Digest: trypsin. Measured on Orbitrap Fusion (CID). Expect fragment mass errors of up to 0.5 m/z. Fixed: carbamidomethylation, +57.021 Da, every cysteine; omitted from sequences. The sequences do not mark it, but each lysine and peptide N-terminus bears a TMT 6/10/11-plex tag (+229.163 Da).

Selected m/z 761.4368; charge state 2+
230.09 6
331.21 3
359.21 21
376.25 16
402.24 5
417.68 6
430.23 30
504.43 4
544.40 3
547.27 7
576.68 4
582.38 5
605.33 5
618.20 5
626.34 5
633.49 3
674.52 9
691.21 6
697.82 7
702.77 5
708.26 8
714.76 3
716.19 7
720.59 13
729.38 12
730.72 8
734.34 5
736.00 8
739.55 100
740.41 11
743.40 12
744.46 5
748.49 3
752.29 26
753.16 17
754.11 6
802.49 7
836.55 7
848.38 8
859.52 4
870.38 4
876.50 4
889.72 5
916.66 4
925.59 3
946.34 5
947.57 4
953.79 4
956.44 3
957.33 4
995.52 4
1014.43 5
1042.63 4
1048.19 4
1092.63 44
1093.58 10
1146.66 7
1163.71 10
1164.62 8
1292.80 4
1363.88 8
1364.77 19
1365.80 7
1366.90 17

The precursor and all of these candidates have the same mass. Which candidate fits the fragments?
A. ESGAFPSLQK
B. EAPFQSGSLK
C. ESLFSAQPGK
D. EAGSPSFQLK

Answer B: EAPFQSGSLK. A count of matched b and y ions gives 6 for A, 17 for B, 6 for C and 8 for D.

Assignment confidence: confident
Fragment ions: 331.21 [a1], 359.21 [b1], 376.25 [y1], 402.24 [a2], 430.23 [b2], 582.38 [y9 2+], 633.49 [y4], 674.52 [b4], 720.59 [y5], 752.29 [precursor-H2O 2+], 802.49 [b5], 848.38 [y6], 995.52 [y7], 1092.63 [y8], 1093.58 [y8 isotope], 1163.71 [y9], 1164.62 [y9 isotope]